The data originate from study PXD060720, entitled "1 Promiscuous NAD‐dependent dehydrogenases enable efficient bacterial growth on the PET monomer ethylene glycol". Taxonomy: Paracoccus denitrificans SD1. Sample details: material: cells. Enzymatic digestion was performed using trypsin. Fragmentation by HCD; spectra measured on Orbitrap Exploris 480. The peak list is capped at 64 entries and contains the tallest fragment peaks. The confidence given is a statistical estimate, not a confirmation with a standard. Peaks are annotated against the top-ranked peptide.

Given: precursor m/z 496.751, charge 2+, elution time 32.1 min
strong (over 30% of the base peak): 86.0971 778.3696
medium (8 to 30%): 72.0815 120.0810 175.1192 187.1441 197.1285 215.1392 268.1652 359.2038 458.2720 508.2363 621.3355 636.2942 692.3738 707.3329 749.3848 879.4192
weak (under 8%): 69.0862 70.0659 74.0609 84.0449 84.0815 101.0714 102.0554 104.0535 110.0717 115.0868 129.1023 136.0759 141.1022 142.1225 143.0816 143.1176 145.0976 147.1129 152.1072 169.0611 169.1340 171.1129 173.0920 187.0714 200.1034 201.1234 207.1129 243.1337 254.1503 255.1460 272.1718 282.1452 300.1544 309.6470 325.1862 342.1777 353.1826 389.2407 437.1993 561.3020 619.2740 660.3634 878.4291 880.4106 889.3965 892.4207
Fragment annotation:
- y1 +R, 175.1192
- y3 +MM, 437.1993
- y4 +A, 508.2363
- y5 +Q, 636.2942
- y6 +A, 707.3329
- y7 +A, 778.3696
- y8 +T, 879.4192
- b2 +LT, 215.1392
- y5-NH3, 619.2740
- b2-H2O, 197.1285
- b3-H2O, 268.1652
- a2, 187.1441
- int. AA-CO, 115.0868
- int. AA, 143.0816
- int. TA-CO, 145.0976
- int. TA, 173.0920
- int. AQ, 200.1034
- int. AAQA, 342.1777
- T immonium, 74.0609
- Q-NH3 immonium, 84.0449
- L/I immonium, 86.0971
- Q immonium, 101.0714
- M immonium, 104.0535
What it could be:
  LTAAQAMMR (prob. 0.90)
Modified residues: none | Monoisotopic mass: 991.4943 Da | Species: Paracoccus denitrificans | Precursor neutral mass: 991.487 Da | Order taken from the database: none